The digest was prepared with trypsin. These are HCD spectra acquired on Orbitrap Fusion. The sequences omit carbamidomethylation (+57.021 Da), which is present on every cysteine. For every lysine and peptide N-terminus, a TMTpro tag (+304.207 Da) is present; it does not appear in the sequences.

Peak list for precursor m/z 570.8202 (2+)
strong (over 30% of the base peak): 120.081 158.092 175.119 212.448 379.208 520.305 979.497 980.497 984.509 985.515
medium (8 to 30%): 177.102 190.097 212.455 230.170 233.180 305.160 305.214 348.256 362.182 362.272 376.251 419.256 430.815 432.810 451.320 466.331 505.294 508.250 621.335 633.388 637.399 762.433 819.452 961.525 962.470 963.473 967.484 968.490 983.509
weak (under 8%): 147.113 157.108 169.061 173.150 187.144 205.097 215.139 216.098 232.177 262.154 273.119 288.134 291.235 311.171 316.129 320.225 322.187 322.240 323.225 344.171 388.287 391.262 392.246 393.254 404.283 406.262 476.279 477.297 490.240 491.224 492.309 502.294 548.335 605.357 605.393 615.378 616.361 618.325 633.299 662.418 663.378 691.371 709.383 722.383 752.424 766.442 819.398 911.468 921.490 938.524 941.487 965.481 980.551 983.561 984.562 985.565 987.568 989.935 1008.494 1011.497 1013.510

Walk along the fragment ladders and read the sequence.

The precursor appears at m/z 570.8202 with charge 2+; its neutral mass is 1139.626 Da.

y-ion series, C-terminus onward, starting at 19.018 (water plus a proton):
y1 175.119: +156.101 = R
y2 322.187: +147.068 = F
y3 379.208: +57.021 = G
y4 508.250: +129.042 = E
y5 621.335: +113.085 = L/I
y6 722.383: +101.048 = T
Difference between MH+ and the last y ion: 418.25 = N with the terminal +304.21

b ions: N-terminus first, starting mass one proton (1.007):
b1 419.256: +418.249 = N with the terminal +304.21
b2 520.305: +101.049 = T
b3 633.388: +113.083 = L/I
b4 762.433: +129.045 = E
b5 819.452: +57.019 = G
Final b -> MH+ less water: 303.17 = a gap (could be F + R, in either order)

The peptide assignment is NTLEGFR, for which the calculated mass is 1139.626 Da. Caveat: nothing in these steps tells L from I.

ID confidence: 99%
Fragment ions: {"y3": 379.208, "y1": 175.119, "Imm-F": 120.081, "b2": 520.305, "y1-17": 158.092, "b1": 419.256, "b3": 633.388, "y3-17": 362.182, "whole tag": 305.214, "b4": 762.433, "b5": 819.452, "y2-17": 305.160, "y4": 508.250, "y5": 621.335, "y1-18": 157.108, "y4-17": 491.224, "b2-18": 502.294, "a2": 492.309, "y6": 722.383, "y2": 322.187, "a1": 391.262, "a3": 605.393, "y4-18": 490.240, "b3-18": 615.378, "b3-17": 616.361, "y5^2": 311.171}